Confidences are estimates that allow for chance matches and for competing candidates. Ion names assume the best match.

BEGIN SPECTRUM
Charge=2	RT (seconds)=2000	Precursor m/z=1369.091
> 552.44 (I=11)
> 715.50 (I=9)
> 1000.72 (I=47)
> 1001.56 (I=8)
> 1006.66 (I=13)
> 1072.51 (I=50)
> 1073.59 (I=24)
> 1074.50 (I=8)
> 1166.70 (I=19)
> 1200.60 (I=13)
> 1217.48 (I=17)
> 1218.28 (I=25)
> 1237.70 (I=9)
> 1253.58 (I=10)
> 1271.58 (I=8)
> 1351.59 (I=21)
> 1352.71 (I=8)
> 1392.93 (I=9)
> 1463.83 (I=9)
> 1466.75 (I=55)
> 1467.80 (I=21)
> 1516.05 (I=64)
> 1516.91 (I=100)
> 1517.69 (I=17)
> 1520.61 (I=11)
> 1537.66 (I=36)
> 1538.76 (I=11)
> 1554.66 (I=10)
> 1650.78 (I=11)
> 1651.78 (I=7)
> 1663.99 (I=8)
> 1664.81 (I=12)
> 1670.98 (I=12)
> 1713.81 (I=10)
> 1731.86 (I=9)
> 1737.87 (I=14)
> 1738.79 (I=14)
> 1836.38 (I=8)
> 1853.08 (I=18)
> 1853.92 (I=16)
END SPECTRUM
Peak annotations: [(552.44, "y4"), (715.50, "y5"), (1000.72, "b9"), (1001.56, "b9 isotope"), (1006.66, "y7"), (1166.70, "y8"), (1200.60, "b11"), (1237.70, "y9"), (1253.58, "b12-18"), (1271.58, "b12"), (1351.59, "y10"), (1352.71, "y10 isotope"), (1466.75, "y11"), (1467.80, "y11 isotope"), (1520.61, "y12-17"), (1537.66, "y12"), (1538.76, "y12 isotope"), (1554.66, "b15-17"), (1650.78, "y13"), (1651.78, "y13 isotope"), (1713.81, "b16-18"), (1731.86, "b16"), (1737.87, "y14"), (1738.79, "y14 isotope"), (1853.08, "y15"), (1853.92, "y15 isotope")]
Candidate: SGYEEYGVDSLADNAC(cam)YQYTLYR
Probability: 99%
Modified residues: carbamidomethylation on C16 | Molecular formula: C120H169N29O43S | Calculated monoisotopic mass: 2736.1650 Da | Intensity explained: 53% | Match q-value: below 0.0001 | Species: Eubacterium limosum

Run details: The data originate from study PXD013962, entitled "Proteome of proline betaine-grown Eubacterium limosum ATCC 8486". The sample derives from Eubacterium limosum. The sample: strain: ATCC 8486; material: cells; medium: defined medium with 50 mM proline betaine; treatment: growth substrate proline betaine. Protein cleavage by trypsin. Measurements were performed with Orbitrap Fusion as the instrument. The fragment scans are low resolution (about ±0.5 m/z).